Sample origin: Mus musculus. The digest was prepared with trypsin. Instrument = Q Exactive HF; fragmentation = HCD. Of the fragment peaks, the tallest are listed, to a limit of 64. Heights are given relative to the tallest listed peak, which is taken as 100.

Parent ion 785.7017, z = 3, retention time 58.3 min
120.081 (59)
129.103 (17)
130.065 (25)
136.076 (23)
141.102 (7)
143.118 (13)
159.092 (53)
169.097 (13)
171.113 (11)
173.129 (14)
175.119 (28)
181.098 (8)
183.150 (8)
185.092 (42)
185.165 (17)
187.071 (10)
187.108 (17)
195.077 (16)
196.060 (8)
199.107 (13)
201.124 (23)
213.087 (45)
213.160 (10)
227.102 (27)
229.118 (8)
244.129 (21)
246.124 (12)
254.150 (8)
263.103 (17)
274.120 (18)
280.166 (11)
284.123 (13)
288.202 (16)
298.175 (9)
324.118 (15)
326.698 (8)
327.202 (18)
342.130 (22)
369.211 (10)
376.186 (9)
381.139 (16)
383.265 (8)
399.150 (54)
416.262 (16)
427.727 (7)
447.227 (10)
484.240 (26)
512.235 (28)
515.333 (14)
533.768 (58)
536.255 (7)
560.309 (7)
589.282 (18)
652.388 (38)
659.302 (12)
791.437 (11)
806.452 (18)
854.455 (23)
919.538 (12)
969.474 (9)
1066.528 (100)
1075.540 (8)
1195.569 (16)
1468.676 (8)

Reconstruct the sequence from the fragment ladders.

Charge 3+ and m/z 785.7017 put the neutral mass of the precursor at 2354.083 Da.

The y series goes from the C-terminus, and its starting value is water plus a proton (19.018):
y1 175.119: +156.101 = R
y2 288.202: +113.083 = L/I
y3 416.262: +128.060 = Q
y4 515.333: +99.071 = V
y5 652.388: +137.055 = H
y7 854.455: +202.067 = a gap that fits A + M, or C + V, or D + S (order open)
y8 969.474: +115.019 = D
y9 1066.528: +97.054 = P
y10 1195.569: +129.041 = E
y12 1468.676: +273.107 = a gap that fits S + W (order open)
Last y -> MH+ (whole peptide): 886.41 = an unread stretch

b ladder, starting at 1.007 for a proton, read from the N-terminus:
b2 213.087: +212.080 = a gap that fits D + P (order open)
b3 342.130: +129.043 = E
b4 399.150: +57.020 = G
b5 512.235: +113.085 = L/I
b6 659.302: +147.067 = F

Joining the ladders at b 659.302 and y 1468.676: 228.12 = a gap that fits D + L/I, or E + V (order open)

Sequence with mass gaps: <212.080>EGLF<228.12><273.107>EPD<202.067>HVQLR. L is written for L/I.

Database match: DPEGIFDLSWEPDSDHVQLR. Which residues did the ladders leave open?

DP accounts for the 212.080 gap (calc. 212.080).
DL accounts for the 228.12 gap (calc. 228.111).
SW accounts for the 273.107 gap (calc. 273.111).
SD accounts for the 202.067 gap (calc. 202.059).
Peptide mass: 2354.082 Da (calculated).

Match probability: 99%
Fragment ions: F immonium (120.081); int GI-CO (143.118); W immonium (159.092); int GI (171.113); int LS-CO (173.129); y1 (175.119); a2 (185.092); int EG (187.071); b2-H2O (195.077); int PE-CO (199.107); int LS (201.124); b2 (213.087); int PE (227.102); int DL (229.118); int SW-CO (246.124); int FD (263.103); int SW (274.120); int PEG (284.123); y2 (288.202); b3-H2O (324.118); y5 2+ (326.698); b3 (342.130); int IFD (376.186); b4-H2O (381.139); b4 (399.150); y3 (416.262); y7 2+ (427.727); int EGIF (447.227); a5 (484.240); b5 (512.235); y4 (515.333); y9 2+ (533.768); y10-H2O 2+ (589.282); y5 (652.388); b6 (659.302); y7 (854.455); y8 (969.474); y9 (1066.528); y10 (1195.569); y12 (1468.676)